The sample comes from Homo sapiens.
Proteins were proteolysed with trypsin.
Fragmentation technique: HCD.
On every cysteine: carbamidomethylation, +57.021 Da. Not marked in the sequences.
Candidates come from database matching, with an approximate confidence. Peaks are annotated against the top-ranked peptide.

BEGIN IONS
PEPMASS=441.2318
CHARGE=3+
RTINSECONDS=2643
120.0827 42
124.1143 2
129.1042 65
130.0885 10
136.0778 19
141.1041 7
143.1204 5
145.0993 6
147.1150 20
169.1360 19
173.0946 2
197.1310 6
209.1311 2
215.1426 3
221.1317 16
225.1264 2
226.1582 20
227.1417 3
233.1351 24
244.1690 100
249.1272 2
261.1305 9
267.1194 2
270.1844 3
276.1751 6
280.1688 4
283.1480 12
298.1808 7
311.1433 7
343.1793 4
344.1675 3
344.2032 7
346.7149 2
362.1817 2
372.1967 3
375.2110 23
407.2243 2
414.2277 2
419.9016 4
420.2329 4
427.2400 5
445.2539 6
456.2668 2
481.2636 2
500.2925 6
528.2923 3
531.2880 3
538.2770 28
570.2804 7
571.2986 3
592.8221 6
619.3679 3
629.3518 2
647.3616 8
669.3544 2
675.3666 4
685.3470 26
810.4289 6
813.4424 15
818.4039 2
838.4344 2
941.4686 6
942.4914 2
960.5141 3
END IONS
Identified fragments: {"y2": 244.17, "y1-H2O": 129.10, "imm F": 120.08, "y4": 538.28, "y5": 685.35, "a2": 233.14, "y3": 375.21, "y1": 147.12, "y2-H2O": 226.16, "imm Y": 136.08, "int. TF-CO": 221.13, "y6": 813.44, "int. FY-CO": 283.15, "y1-NH3": 130.09, "b2": 261.13, "int. FY": 311.14, "int. KFYM": 570.28, "b3-CH4SO": 298.18, "int. FK": 276.18, "b2-CH4SO": 197.13, "b4-CH4SO": 445.25, "parent-CH4SO+++ iso1": 420.23, "parent-CH4SO+++": 419.90, "y5++": 343.18, "y8++": 531.29, "y7": 960.51, "int. LT": 215.14, "y2-NH3": 227.14, "b3-H2O": 344.17, "b3": 362.18, "y6++": 407.22, "int. TF": 249.13}
Candidates, best first:
  M(ox)LTFKFYMPK, probability 99%
Modified residues: oxidation on M1
Chemical formula: C64H96N12O14S2
Calculated mass: 1320.6610 Da
Precursor mass error: +9.5 ppm
Matched intensity: 79%
Bonds covered: 8 of 9
Protein: Interleukin-2 (IL2, P60568)
Residues: 59-68
Observed mass: 1320.674 Da
Order not fixed by the main ion series: M1-L2